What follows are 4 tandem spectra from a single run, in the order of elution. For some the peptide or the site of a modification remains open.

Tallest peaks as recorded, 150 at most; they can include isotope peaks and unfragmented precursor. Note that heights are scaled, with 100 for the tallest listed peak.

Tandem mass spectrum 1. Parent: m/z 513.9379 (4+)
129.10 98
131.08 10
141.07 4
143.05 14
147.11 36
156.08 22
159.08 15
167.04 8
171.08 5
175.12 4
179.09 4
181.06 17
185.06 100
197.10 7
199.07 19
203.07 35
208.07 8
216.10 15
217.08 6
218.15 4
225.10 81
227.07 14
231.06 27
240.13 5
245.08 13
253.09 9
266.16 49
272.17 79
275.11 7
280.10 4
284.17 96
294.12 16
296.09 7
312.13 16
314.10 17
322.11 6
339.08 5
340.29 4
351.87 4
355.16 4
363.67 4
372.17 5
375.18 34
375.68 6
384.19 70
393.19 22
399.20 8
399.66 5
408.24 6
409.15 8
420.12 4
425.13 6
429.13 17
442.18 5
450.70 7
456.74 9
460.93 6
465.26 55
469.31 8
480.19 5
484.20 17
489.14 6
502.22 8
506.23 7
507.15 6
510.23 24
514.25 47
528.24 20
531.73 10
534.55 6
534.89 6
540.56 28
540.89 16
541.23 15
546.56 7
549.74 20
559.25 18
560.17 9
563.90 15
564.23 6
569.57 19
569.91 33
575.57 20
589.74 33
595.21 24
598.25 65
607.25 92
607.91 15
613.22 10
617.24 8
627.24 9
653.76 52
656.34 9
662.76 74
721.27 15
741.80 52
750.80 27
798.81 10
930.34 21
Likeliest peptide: DDSHSAEDS(+79.97)EDEKEDHK
Estimated confidence: confident
PTMs: phosphorylation on S9
Backbone bonds with an ion: 9 of 16
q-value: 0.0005
Annotated peaks:
- 147.11: y1
- 284.17: y2
- 399.20: y3
- 528.24: y4
- 656.34: y5
- 393.19: y6^2
- 450.70: y7^2
- 231.06: b2
- 613.22: b6
- 129.10: y1-H2O
- 266.16: y2-H2O
- 510.23: y4-H2O
- 384.19: y6-H2O^2
- 506.23: y8-H2O^2
- 549.74: y9-H3PO4^2
- 607.25: y10-H3PO4^2
- 750.80: y13-H3PO4^2
- 595.21: b6-H2O
- 203.07: a2
- 294.12: SHS-H2O internal
- 312.13: SHS internal
- 502.22: EDEK internal

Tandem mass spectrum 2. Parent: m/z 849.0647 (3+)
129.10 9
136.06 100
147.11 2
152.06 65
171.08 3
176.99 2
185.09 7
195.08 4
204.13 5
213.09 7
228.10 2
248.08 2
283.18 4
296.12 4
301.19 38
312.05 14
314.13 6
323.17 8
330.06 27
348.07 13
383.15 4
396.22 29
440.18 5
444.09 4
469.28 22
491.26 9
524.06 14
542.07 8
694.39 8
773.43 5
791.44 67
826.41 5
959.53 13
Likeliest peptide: ETTSGTSTEPVKNSS(+79.97)PAPPQPAPGK
Estimated confidence: leaning
Alternative assignments: ETTSGTSTEPVKNS(+79.97)SPAPPQPAPGK (doubtful)
The doubt is over which residue is modified.
Annotated peaks, assuming the first:
- 147.11: y1
- 204.13: y2
- 301.19: y3
- 469.28: y5
- 694.39: y7
- 791.44: y8
- 396.22: y8^2
- 959.53: y10
- 826.41: y16^2
- 129.10: y1-H2O
- 283.18: y3-H2O
- 213.09: b2-H2O
- 314.13: b3-H2O
- 323.17: PPQ internal
- 491.26: PAPPQ internal

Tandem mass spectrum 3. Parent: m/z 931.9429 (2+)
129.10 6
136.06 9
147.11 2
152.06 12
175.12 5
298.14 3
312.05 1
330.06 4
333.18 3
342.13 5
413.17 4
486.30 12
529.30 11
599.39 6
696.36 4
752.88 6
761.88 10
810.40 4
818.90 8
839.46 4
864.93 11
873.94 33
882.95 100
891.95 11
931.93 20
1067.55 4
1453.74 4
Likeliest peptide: KNS(+79.97)TGSGHSAQELPTIR
Estimated confidence: leaning
Alternative assignments: KNSTGSGHS(+79.97)AQELPTIR (doubtful)
The doubt is over which residue is modified.
Annotated peaks, assuming the first:
- 175.12: y1
- 486.30: y4
- 599.39: y5
- 1453.74: y14
- 839.46: y7-NH3
- 761.88: y15-H3PO4^2
- 818.90: y16-H3PO4^2
- 882.95: precursor-H3PO4^2

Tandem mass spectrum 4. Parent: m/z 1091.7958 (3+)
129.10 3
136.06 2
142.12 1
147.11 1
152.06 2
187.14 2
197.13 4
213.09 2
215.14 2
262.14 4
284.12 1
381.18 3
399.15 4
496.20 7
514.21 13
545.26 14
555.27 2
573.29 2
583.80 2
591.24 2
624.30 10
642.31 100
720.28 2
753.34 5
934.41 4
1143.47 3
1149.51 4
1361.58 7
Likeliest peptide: ITETGAVKPTGEC(+57.02)SGEQS(+79.97)PDTNYEPPGEDK
Estimated confidence: tentative
Alternative assignments: ITETGAVKPT(+79.97)GEC(+57.02)SGEQSPDTNYEPPGEDK (doubtful); ITET(+79.97)GAVKPTGEC(+57.02)SGEQSPDTNYEPPGEDK (doubtful); ITETGAVKPTGEC(+57.02)S(+79.97)GEQSPDTNYEPPGEDK (doubtful)
The doubt is over which residue is modified.
Annotated peaks, assuming the first:
- 147.11: y1
- 262.14: y2
- 545.26: y5
- 642.31: y6
- 934.41: y8
- 1149.51: y10
- 1361.58: y12
- 215.14: b2
- 129.10: y1-H2O
- 624.30: y6-H2O
- 753.34: y7-H2O
- 197.13: b2-H2O
- 555.27: b6-H2O
- 583.80: b12-H2O^2
- 187.14: a2
- 213.09: PD internal
- 284.12: PGE internal
- 381.18: EPPG internal
- 399.15: PGED internal
- 496.20: PPGED internal
- 591.24: PDTNY internal
- 720.28: PDTNYE internal

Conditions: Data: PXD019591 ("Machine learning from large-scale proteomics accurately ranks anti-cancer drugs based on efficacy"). organism=Homo sapiens. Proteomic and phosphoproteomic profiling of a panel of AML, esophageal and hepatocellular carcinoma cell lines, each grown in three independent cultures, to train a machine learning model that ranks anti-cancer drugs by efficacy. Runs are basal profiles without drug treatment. Sample details: material: cancer cell line. Peptides were generated by digestion with trypsin. The peptides were measured on Q Exactive Plus.